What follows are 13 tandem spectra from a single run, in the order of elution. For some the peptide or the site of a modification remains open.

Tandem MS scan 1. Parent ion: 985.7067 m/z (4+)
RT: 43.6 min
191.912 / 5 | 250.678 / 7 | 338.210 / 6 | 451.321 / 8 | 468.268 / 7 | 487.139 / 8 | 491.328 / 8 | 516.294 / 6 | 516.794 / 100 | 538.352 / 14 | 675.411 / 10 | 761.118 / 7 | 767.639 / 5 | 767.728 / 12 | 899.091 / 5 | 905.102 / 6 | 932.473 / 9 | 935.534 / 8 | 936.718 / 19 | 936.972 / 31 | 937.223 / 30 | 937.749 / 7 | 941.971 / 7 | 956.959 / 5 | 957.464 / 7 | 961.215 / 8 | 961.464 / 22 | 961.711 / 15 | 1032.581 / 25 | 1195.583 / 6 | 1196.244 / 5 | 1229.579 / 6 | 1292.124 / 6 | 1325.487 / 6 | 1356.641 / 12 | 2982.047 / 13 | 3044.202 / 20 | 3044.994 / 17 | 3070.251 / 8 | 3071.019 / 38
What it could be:
#1 (+304.21)-EK(+304.21)DTDSTGS(+79.97)PDRDGMPS(+79.97)PHEPPYHSK(+304.21), unlikely
#2 (+304.21)-EK(+304.21)DTDS(+79.97)TGS(+79.97)PDRDGMPSPHEPPYHSK(+304.21), unlikely
#3 (+304.21)-EK(+304.21)DTDS(+79.97)TGSPDRDGMPS(+79.97)PHEPPYHSK(+304.21), unlikely
#4 (+304.21)-EK(+304.21)DT(+79.97)DSTGS(+79.97)PDRDGMPSPHEPPYHSK(+304.21), unlikely
The fragments leave the site open.
Observed mass: 3938.798 Da
Assigned peaks for the leading candidate: y6^2+ = 516.794 | y6 = 1032.581 | p-H3PO4^4+ 13C = 961.464 | p-H3PO4^4+ 13C2 = 961.711 | y2 = 538.352 | y3 = 675.411 | p-H3PO4^4+ = 961.215 | y5 = 935.534 | y1 = 451.321 | y5^2+ = 468.268 | y3^2+ = 338.210

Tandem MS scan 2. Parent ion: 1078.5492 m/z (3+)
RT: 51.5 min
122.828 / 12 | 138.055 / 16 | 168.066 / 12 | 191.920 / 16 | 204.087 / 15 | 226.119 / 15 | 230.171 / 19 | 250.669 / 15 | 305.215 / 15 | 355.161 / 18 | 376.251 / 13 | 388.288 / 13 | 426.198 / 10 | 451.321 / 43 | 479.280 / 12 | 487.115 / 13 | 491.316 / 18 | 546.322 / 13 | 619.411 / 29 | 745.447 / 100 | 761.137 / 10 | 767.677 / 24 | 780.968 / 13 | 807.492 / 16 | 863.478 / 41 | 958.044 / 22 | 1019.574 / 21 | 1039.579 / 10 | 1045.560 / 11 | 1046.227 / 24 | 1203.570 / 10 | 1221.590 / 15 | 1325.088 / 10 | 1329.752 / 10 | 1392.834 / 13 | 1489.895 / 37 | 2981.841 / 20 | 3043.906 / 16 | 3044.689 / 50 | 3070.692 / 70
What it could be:
#1 (+304.21)-ATS(+79.97)GAC(+57.02)TASQPQEAPPK(+304.21)PAEDK(+304.21), possible
#2 (+304.21)-ATSGAC(+57.02)T(+79.97)ASQPQEAPPK(+304.21)PAEDK(+304.21), unlikely
#3 (+304.21)-AT(+79.97)SGAC(+57.02)TASQPQEAPPK(+304.21)PAEDK(+304.21), unlikely
#4 (+304.21)-ATSGAC(+57.02)TAS(+79.97)QPQEAPPK(+304.21)PAEDK(+304.21), unlikely
The fragments leave the site open.
From protein: Putative lipid scramblase CLPTM1 (Clptm1, Q8VBZ3)
Species: Mus musculus
Observed mass: 3232.626 Da
Assigned peaks for the leading candidate: y8^2+ = 745.447 | y1 = 451.321 | y5 = 863.478 | y8 = 1489.895 | y12^2+ = 958.044 | int(PQE) = 355.161 | intact tag = 305.215 | b10-H3PO4 = 1221.590 | b1 = 376.251 | b3-H3PO4 = 546.322 | y9^2+ = 780.968 | y7 = 1392.834 | int(PQEA) = 426.198

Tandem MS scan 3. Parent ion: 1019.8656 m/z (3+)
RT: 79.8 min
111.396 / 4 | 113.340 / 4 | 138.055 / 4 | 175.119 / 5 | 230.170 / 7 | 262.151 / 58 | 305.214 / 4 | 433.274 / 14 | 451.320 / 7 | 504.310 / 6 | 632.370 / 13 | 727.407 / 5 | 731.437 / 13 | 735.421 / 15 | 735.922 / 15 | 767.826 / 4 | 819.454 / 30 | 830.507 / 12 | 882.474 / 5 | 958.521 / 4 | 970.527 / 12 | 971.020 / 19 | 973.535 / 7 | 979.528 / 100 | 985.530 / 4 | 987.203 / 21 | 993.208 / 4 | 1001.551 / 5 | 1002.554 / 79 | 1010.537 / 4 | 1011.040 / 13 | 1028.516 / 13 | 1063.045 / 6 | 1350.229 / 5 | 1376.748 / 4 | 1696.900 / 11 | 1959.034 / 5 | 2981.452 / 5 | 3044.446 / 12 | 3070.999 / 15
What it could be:
#1 (+304.21)-QAQVVGDPPGS(+79.97)PSPVQRPTTLALDSR, probable
From protein: Unconventional myosin-IXb (Myo9b, Q9QY06)
Species: Mus musculus
Observed mass: 3056.575 Da
Assigned peaks: y19-H3PO4^2+ = 979.528 | b7 = 1002.554 | y2 = 262.151 | y15^2+ = 819.454 | p-H3PO4^3+ = 987.203 | b1 = 433.274 | y19^2+ = 1028.516 | b3 = 632.370 | b4 = 731.437 | b5 = 830.507 | y9 = 973.535 | b2 = 504.310 | y1 = 175.119 | y17-H3PO4^2+ = 882.474 | y13^2+ = 727.407 | intact tag = 305.214 | b7-NH3 = 985.530

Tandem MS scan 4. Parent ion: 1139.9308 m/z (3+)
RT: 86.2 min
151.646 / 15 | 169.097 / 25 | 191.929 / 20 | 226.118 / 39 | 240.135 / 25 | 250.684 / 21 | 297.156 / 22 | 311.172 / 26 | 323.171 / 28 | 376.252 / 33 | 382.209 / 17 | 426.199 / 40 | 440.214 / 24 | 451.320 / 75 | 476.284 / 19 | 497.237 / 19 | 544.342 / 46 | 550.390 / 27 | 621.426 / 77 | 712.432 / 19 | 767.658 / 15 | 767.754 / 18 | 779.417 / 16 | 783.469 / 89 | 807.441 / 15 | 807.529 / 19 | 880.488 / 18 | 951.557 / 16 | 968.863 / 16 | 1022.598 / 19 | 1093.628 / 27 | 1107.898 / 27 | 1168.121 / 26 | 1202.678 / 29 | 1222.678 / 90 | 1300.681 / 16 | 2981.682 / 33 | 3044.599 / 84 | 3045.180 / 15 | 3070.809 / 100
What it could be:
#1 (+304.21)-APAPAAPAAAEPQAEAPAAAASS(+79.97)EQSVAVK(+304.21), possible
#2 (+304.21)-APAPAAPAAAEPQAEAPAAAAS(+79.97)SEQSVAVK(+304.21), possible
The fragments leave the site open.
From protein: Brain acid soluble protein 1 (Basp1, Q91XV3)
Species: Mus musculus
Observed mass: 3416.771 Da
Assigned peaks for the leading candidate: b11 = 1222.678 | b6 = 783.469 | y3 = 621.426 | y1 = 451.320 | b3 = 544.342 | int(AEPQ) = 426.199 | int(PQ) = 226.118 | b1 = 376.252 | y2 = 550.390 | b10 = 1093.628 | int(APAA) = 311.172 | int(PA) = 169.097 | int(APA) = 240.135 | int(PAAAE) = 440.214 | int(PQA) = 297.156 | b9 = 1022.598 | int(PQAEA) = 497.237 | y5 = 807.529 | b5 = 712.432 | int(PAAAA) = 382.209 | b8 = 951.557

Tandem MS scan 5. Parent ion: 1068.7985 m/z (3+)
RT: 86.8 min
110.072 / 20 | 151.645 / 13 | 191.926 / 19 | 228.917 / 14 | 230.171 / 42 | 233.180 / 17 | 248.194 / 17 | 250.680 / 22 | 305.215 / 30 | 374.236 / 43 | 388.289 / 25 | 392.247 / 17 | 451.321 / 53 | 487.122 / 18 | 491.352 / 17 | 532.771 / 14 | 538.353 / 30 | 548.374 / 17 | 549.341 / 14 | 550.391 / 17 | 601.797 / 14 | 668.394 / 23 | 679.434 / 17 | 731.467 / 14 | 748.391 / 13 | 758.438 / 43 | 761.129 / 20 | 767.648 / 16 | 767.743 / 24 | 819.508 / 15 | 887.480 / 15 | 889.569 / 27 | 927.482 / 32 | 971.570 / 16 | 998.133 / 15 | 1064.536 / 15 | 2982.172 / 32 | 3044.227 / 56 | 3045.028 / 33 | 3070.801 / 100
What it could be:
#1 (+304.21)-SYIGS(+79.97)NHSSLGSMS(+79.97)PSNM(+15.99)EGYSK(+304.21), unlikely
#2 (+304.21)-SYIGSNHS(+79.97)SLGSMS(+79.97)PSNM(+15.99)EGYSK(+304.21), unlikely
#3 (+304.21)-SYIGS(+79.97)NHSSLGSMSPS(+79.97)NM(+15.99)EGYSK(+304.21), unlikely
#4 (+304.21)-SYIGS(+79.97)NHS(+79.97)SLGSMSPSNM(+15.99)EGYSK(+304.21), unlikely
The fragments leave the site open.
Observed mass: 3203.374 Da
Assigned peaks for the leading candidate: y1 = 451.321 | y4 = 758.438 | y2 = 538.353 | intact tag = 305.215 | b3 = 668.394 | Imm-H = 110.072 | b1 = 392.247 | y5 = 887.480

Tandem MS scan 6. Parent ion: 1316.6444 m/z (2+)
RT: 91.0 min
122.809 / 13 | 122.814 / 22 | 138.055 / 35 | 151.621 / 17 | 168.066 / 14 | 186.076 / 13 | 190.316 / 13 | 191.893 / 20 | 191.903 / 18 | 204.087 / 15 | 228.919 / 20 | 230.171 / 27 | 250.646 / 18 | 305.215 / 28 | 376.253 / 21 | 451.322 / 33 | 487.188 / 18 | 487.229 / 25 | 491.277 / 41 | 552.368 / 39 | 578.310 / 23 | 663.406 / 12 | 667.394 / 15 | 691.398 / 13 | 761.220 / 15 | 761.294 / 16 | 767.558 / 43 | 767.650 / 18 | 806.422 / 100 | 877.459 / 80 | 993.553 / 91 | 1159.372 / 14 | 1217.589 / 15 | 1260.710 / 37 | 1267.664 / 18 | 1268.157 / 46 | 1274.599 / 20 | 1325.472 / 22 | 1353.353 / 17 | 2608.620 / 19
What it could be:
#1 (+304.21)-ADSLDAPC(+57.02)AS(+79.97)PGLPTQDTK(+304.21), confident
Observed mass: 2631.274 Da
Assigned peaks: b5 = 806.422 | y6 = 993.553 | b6 = 877.459 | p-H3PO4^2+ 13C = 1268.157 | b2 = 491.277 | y2 = 552.368 | y9 = 1260.710 | y1 = 451.322 | intact tag = 305.215 | b3 = 578.310 | b1 = 376.253 | b10-H3PO4 = 1274.599 | p-H3PO4^2+ = 1267.664 | y3 = 667.394 | b4 = 691.398

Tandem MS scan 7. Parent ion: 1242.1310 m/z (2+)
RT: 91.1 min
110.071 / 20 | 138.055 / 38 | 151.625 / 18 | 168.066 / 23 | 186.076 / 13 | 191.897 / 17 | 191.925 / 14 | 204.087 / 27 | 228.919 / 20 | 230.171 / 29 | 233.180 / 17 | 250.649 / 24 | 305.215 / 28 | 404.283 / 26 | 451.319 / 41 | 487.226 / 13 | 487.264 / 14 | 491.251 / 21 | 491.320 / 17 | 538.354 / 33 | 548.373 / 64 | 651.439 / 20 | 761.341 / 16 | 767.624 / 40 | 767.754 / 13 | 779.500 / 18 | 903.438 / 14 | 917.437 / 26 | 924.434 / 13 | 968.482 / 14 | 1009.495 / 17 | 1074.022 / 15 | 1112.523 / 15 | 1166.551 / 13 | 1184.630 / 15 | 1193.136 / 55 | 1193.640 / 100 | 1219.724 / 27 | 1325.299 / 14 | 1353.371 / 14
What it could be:
#1 (+304.21)-VSSSSSES(+79.97)EPELTQLSK(+304.21), possible
#2 (+304.21)-VSS(+79.97)SSSESEPELTQLSK(+304.21), unlikely
#3 (+304.21)-VSSS(+79.97)SSESEPELTQLSK(+304.21), unlikely
#4 (+304.21)-VSSSS(+79.97)SESEPELTQLSK(+304.21), unlikely
The fragments leave the site open.
From protein: Ankyrin-2 (Ank2, Q8C8R3)
Species: Mus musculus
Observed mass: 2482.247 Da
Assigned peaks for the leading candidate: p-H3PO4^2+ 13C = 1193.640 | p-H3PO4^2+ = 1193.136 | y1 = 451.319 | y2 = 538.354 | intact tag = 305.215 | y8 = 1219.724 | b1 = 404.283 | y3 = 651.439 | y4 = 779.500 | b2 = 491.320 | b7 = 968.482 | b9-H3PO4 = 1166.551

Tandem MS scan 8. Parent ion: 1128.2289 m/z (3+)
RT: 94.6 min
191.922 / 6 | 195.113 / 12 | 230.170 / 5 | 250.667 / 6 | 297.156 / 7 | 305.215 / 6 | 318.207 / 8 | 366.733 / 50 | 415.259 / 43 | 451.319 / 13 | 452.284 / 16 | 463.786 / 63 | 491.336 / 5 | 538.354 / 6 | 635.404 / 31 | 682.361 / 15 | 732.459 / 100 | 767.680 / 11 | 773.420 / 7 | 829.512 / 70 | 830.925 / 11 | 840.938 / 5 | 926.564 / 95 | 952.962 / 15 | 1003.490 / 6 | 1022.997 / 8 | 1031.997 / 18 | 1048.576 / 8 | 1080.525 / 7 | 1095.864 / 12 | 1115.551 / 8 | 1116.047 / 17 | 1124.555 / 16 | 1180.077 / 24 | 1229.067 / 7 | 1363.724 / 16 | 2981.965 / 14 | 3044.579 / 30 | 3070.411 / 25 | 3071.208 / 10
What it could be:
#1 (+304.21)-FPVREDLSDVT(+79.97)DEDTGPAQPPPPSK(+304.21), confident
From protein: Rab-like protein 6 (Rabl6, Q5U3K5)
Species: Mus musculus
Observed mass: 3381.665 Da
Assigned peaks: y4 = 732.459 | y6 = 926.564 | y5 = 829.512 | y6^2+ = 463.786 | y4^2+ = 366.733 | y5^2+ = 415.259 | y3 = 635.404 | b19-H3PO4^2+ = 1180.077 | b16-H3PO4^2+ = 1031.997 | b18-H3PO4^2+ = 1116.047 | b9 = 1363.724 | b1 = 452.284 | b9^2+ = 682.361 | b14-H3PO4^2+ = 952.962 | y1 = 451.319 | int(PP) = 195.113 | b12-H3PO4^2+ = 830.925 | y3^2+ = 318.207 | b6 = 1048.576 | b11-H3PO4^2+ = 773.420 | int(PAQ) = 297.156 | b17-H3PO4^2+ = 1080.525 | b19^2+ = 1229.067 | y2 = 538.354 | intact tag = 305.215 | b15-H3PO4^2+ = 1003.490

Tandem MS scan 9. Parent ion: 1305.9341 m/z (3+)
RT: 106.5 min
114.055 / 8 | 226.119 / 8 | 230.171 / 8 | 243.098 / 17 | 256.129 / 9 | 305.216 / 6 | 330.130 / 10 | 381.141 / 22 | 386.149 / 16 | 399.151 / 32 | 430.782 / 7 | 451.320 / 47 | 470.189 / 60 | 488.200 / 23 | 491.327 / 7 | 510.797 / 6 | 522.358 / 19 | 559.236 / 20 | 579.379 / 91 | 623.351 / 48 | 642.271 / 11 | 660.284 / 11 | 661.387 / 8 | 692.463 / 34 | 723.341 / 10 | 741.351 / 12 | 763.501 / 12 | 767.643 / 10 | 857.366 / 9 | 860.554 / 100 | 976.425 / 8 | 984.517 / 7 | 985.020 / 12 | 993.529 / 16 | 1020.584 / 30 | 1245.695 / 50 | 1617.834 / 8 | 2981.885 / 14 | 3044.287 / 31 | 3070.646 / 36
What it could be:
#1 (+42.01)-AESSAATQS(+79.97)PSVSSSSSGAEPSALGGGGGSPGAC(+57.02)PALGAK(+304.21), likely
Observed mass: 3914.780 Da
Assigned peaks: y6 = 860.554 | y3 = 579.379 | b5-H2O = 470.189 | y10 = 1245.695 | y10^2+ = 623.351 | y1 = 451.320 | y4 = 692.463 | b4-H2O = 399.151 | y7 = 1020.584 | b5 = 488.200 | b6 = 559.236 | y2 = 522.358 | b2 = 243.098 | y20^2+ = 993.529 | int(PGAC(+57.02)) = 386.149 | y5 = 763.501 | y20-NH3^2+ = 985.020 | b7 = 660.284 | b7-H2O = 642.271 | b3 = 330.130 | b9-H3PO4 = 857.366 | int(PSA) = 256.129 | int(PGA) = 226.119 | b1 = 114.055 | y16 = 1617.834 | y6^2+ = 430.782 | y20-H2O^2+ = 984.517 | y7^2+ = 510.797 | intact tag = 305.216

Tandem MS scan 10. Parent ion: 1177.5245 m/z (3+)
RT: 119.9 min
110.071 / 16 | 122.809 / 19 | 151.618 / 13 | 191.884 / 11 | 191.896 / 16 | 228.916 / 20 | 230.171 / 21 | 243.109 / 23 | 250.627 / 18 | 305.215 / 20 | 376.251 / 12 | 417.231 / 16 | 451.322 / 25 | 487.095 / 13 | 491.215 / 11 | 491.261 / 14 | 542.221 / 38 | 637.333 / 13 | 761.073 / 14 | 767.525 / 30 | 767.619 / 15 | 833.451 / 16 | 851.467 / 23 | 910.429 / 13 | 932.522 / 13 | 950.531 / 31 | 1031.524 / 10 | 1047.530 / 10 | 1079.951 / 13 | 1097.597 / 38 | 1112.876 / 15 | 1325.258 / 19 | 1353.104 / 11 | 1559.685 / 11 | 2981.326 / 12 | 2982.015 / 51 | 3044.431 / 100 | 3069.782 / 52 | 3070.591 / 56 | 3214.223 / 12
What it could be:
#1 (+304.21)-AC(+57.02)TLTVFPPEENPGS(+79.97)PSRES(+79.97)PLSAPSDHS, possible
#2 (+304.21)-AC(+57.02)TLTVFPPEENPGSPS(+79.97)RES(+79.97)PLSAPSDHS, unlikely
#3 (+304.21)-AC(+57.02)TLTVFPPEENPGS(+79.97)PS(+79.97)RESPLSAPSDHS, unlikely
The fragments leave the site open.
From protein: Kelch-like protein 9 (Klhl9, Q6ZPT1)
Species: Mus musculus
Observed mass: 3529.552 Da
Assigned peaks for the leading candidate: y5 = 542.221 | b7 = 1097.597 | b6 = 950.531 | y2 = 243.109 | b5 = 851.467 | intact tag = 305.215 | Imm-H = 110.071 | b5-H2O = 833.451 | b3 = 637.333 | b6-H2O = 932.522 | y9 = 910.429 | b1 = 376.251

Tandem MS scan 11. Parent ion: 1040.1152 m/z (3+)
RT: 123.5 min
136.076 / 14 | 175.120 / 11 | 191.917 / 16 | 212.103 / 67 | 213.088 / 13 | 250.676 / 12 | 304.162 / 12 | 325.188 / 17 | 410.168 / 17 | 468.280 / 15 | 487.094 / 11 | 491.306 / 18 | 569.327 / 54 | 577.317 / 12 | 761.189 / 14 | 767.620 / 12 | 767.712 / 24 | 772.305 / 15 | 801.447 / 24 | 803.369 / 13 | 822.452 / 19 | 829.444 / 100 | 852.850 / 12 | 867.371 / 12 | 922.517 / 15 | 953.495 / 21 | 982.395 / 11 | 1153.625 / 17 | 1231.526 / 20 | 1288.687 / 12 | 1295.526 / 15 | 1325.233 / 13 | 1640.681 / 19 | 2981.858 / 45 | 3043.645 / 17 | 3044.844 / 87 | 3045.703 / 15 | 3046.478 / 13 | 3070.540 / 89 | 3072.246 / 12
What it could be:
#1 (+304.21)-YTPYPNLYPDQS(+79.97)PSEDWTM(+15.99)EER, probable
Observed mass: 3117.324 Da
Assigned peaks: b4 = 829.444 | b2 = 569.327 | a4 = 801.447 | y10-CH4SO = 1231.526 | b7 = 1153.625 | int(PNL) = 325.188 | b1 = 468.280 | y10 = 1295.526 | Imm-Y = 136.076 | y6-CH4SO = 803.369 | y6 = 867.371 | y2 = 304.162 | y14-H3PO4^2+ = 852.850 | y1 = 175.120 | y7 = 982.395

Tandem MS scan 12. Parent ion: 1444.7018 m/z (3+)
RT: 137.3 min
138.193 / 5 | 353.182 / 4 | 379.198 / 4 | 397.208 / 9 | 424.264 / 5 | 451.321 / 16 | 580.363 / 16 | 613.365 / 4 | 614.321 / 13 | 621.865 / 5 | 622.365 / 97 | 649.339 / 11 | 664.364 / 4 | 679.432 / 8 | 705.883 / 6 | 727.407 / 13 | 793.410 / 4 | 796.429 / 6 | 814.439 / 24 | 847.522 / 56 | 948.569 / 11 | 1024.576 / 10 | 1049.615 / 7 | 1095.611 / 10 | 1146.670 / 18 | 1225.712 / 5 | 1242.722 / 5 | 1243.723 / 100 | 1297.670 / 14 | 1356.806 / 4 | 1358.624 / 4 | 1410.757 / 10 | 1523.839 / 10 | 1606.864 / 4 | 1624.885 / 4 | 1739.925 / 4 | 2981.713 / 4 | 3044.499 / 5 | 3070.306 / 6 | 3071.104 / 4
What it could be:
#1 (+304.21)-GHDLSPLASDILTNTSGS(+79.97)MDEGDDYLPPTTPAVEK(+304.21), unlikely
#2 (+304.21)-GHDLSPLASDILTNTS(+79.97)GSMDEGDDYLPPTTPAVEK(+304.21), unlikely
#3 (+304.21)-GHDLSPLASDILTNT(+79.97)SGSMDEGDDYLPPTTPAVEK(+304.21), unlikely
The fragments leave the site open.
From protein: Microtubule-associated protein 2 (Map2, P20357)
Species: Mus musculus
Observed mass: 4331.084 Da
Assigned peaks for the leading candidate: y9 = 1243.723 | y9^2+ = 622.365 | y5 = 847.522 | b5 = 814.439 | y8 = 1146.670 | y2 = 580.363 | y1 = 451.321 | b10 = 1297.670 | b3 = 614.321 | b4 = 727.407 | y6 = 948.569 | b10^2+ = 649.339 | b11 = 1410.757 | b12 = 1523.839 | b8 = 1095.611 | b7 = 1024.576 | int(PPTT) = 397.208 | y3 = 679.432 | y7 = 1049.615 | b5-H2O = 796.429 | b11^2+ = 705.883 | y5^2+ = 424.264 | y9-H2O = 1225.712 | y10 = 1356.806 | b13-H2O = 1606.864 | b13 = 1624.885 | y9-H2O^2+ = 613.365

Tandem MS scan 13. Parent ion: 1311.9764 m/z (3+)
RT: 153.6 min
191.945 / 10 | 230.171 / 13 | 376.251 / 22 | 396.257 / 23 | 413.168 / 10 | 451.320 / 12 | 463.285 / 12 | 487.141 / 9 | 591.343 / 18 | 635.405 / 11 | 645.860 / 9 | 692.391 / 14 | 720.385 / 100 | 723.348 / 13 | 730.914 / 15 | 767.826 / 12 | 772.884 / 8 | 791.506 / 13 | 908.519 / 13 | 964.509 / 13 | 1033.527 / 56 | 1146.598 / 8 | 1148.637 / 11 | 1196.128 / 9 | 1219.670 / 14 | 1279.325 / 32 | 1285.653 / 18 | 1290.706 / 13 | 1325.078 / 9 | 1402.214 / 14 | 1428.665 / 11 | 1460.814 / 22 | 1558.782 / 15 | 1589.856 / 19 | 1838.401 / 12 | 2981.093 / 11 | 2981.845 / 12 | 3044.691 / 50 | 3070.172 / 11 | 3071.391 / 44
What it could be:
#1 (+304.21)-ASQEPFS(+79.97)PAEDVMETDLLEGLAANQDRPSK(+304.21), confident
Observed mass: 3932.907 Da
Assigned peaks: b4 = 720.385 | b7-H3PO4 = 1033.527 | p-H3PO4^3+ = 1279.325 | y4^2+ = 396.257 | y11 = 1460.814 | b1 = 376.251 | y12 = 1589.856 | b3 = 591.343 | y11^2+ = 730.914 | y26-H3PO4^2+ = 1558.782 | y8 = 1219.670 | a4 = 692.391 | y23^2+ = 1402.214 | y9 = 1290.706 | b6 = 964.509 | y4 = 791.506 | y14^2+ = 908.519 | b2 = 463.285 | y1 = 451.320 | y7 = 1148.637 | y3 = 635.405 | int(PAED) = 413.168 | y19^2+ = 1196.128 | y9^2+ = 645.860 | y18^2+ = 1146.598

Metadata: Taxon: Mus musculus. Whole brains snap-frozen, trypsin-digested, fractionated by solid-phase extraction; phosphopeptides enriched by site-specific antibody immunoaffinity (protein A beads); LC-MS/MS on Orbitrap Fusion. Recorded for this sample: material: whole brain; time: postnatal day 21; extract: phosphopeptide immunoaffinity enrichment. The digestion used trypsin. The spectra come from Orbitrap Fusion, and fragmentation was by HCD.